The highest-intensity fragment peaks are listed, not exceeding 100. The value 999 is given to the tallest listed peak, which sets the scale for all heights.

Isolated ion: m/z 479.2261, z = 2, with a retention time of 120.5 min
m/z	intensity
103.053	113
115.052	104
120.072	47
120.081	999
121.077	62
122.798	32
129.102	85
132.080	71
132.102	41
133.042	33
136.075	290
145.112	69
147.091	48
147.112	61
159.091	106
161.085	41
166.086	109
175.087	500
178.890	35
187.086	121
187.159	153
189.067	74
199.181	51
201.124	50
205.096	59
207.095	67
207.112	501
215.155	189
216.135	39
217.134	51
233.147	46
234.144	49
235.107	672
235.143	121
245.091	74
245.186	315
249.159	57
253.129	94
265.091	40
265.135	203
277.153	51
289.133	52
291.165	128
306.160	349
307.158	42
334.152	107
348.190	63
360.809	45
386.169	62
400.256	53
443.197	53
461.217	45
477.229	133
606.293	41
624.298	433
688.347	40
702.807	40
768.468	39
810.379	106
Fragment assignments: 147.11 (y1 +K), 234.14 (y2 +S), 291.17 (y3 +G), 477.23 (y5 +GE), 624.30 (y6 +F), 810.38 (y7 +W), 334.15 (b2 +FW), 129.10 (y1-H2O), 216.14 (y2-H2O), 606.29 (y6-H2O), 306.16 (a2), 120.08 (F immonium), 159.09 (W immonium)
Candidate peptides:
- FWFGEGSK 99%
Mods: none
Elemental formula: C47H60N10O12
Precursor error: -1.6 ppm
Share of listed intensity explained: 34%
Residues whose order the peaks leave open: G4-E5

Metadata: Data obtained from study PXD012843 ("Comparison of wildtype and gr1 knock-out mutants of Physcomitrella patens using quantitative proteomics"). Sample: Physcomitrium patens. Recorded for this sample: material: protonema; treatment: high light; time: 1 h; mixed genotypes: wild type background (plastid roGFP2 sensor line) and gr1 knockout. Enzyme: trypsin. Which instrument and fragmentation? Q Exactive and HCD.